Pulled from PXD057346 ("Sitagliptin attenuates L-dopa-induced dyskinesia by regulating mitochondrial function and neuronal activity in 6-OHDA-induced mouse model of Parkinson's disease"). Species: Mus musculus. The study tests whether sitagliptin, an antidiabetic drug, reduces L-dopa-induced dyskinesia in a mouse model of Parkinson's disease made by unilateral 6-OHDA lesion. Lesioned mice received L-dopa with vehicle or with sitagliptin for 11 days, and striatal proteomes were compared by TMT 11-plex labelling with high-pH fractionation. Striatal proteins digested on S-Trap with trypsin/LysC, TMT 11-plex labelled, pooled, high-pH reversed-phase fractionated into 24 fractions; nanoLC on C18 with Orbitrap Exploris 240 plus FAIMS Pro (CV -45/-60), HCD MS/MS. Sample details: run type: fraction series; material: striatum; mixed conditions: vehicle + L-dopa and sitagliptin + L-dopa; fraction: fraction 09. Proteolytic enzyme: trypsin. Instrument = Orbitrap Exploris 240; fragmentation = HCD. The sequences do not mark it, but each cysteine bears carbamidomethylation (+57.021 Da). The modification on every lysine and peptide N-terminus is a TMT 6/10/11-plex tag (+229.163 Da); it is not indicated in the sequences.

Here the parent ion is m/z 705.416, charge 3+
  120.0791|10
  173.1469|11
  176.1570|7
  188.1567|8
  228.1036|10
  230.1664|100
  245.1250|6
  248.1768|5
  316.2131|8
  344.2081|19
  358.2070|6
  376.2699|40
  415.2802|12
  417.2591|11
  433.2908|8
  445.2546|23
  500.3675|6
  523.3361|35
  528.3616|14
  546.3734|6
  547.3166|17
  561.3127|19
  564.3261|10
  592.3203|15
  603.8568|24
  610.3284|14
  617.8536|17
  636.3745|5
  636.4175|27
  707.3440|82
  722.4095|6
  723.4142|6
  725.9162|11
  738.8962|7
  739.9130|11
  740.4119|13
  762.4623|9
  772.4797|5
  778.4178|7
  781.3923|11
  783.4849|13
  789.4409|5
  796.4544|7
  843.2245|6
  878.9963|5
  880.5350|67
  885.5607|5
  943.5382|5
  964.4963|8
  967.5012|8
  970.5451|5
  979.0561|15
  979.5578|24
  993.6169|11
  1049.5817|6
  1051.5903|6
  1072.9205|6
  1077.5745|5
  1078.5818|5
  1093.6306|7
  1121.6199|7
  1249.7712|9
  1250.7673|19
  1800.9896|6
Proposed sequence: NTFN[Deamidated]GKLPFLFK
Probability correct: 99%
Modified residues: deamidation on N4
Formula: C94[13C]12H163N18[15N]3O23
Theoretical neutral mass: 2113.2544 Da
Explained intensity: 64%
Bonds covered: 10 of 11
From protein: Mannose-6-phosphate isomerase (Mpi, Q924M7)
Protein positions: 88-99
Protein's organism: Mus musculus
Observed mass: 2113.226 Da
Peak labels: immonium F = 120.0791 | intact tag = 230.1664 | PF internal = 245.1250 | a1 = 316.2131 | b1 = 344.2081 | LPF internal = 358.2070 | y1 = 376.2699 | GK internal = 415.2802 | a2 = 417.2591 | b2 = 445.2546 | y2 = 523.3361 | GKL internal = 528.3616 | b6++ = 561.3127 | a3 = 564.3261 | b3 = 592.3203 | b7++ = 617.8536 | y3 = 636.4175 | b4 = 707.3440 | b9++ = 739.9130 | b9++ M+1 = 740.4119 | y4 = 783.4849 | b10++ = 796.4544 | y5 = 880.5350 | y6 = 993.6169 | a6 = 1093.6306 | b6 = 1121.6199